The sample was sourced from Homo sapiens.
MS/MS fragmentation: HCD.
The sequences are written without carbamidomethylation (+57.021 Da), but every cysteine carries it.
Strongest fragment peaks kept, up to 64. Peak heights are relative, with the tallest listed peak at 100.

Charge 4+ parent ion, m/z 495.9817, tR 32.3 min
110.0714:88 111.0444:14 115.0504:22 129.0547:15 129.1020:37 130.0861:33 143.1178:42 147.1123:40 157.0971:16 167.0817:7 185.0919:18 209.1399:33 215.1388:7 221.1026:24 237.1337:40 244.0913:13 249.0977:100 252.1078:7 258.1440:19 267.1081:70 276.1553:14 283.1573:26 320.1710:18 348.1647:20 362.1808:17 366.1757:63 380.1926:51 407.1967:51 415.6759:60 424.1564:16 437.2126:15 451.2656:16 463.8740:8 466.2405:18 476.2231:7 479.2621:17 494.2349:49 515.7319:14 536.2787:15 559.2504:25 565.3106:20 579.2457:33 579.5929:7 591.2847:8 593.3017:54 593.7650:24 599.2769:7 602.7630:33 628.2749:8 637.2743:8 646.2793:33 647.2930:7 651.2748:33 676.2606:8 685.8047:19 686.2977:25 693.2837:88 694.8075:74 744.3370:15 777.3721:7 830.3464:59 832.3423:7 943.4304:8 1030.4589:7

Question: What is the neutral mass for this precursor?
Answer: Neutral mass: 1979.898 Da; formula: (m/z − 1.00728) × 4.

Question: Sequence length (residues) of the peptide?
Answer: Residue count: 19.

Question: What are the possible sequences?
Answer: GGLEHVPSSSSIHNGDMEK, almost certain, 99%

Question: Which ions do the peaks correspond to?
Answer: imm H 110.0714, b2 115.0504, y1-18 129.1020, y1-17 130.0861, y1 147.1123, internal PS-28 157.0971, internal PS-18 167.0817, internal PS 185.0919, internal HV-28 209.1399, internal HV 237.1337, internal EH-18 249.0977, internal HN 252.1078, y2-18 258.1440, internal EH 267.1081, y2 276.1553, internal EHV-18 348.1647, internal EHV 366.1757, b8-18^2+ 380.1926, y3 407.1967, y7^2+ 415.6759, internal HNGD 424.1564, internal GLEH 437.2126, a5 466.2405, b10^2+ 476.2231, internal LEHV 479.2621, b5 494.2349, y9^2+ 515.7319, y10^2+ 559.2504, a6 565.3106, y5 579.2457, b6 593.3017, y11-18^2+ 593.7650, y11^2+ 602.7630, y12-18^2+ 637.2743, y12^2+ 646.2793, y6-17 676.2606, y13-18^2+ 685.8047, y13-17^2+ 686.2977, y6 693.2837, y13^2+ 694.8075, y14^2+ 744.3370, y7 830.3464, y8 943.4304, y9 1030.4589

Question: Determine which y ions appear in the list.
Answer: y1, y2, y3, y5, y6, y7, y8, y9, y10, y11, y12, y13 and y14.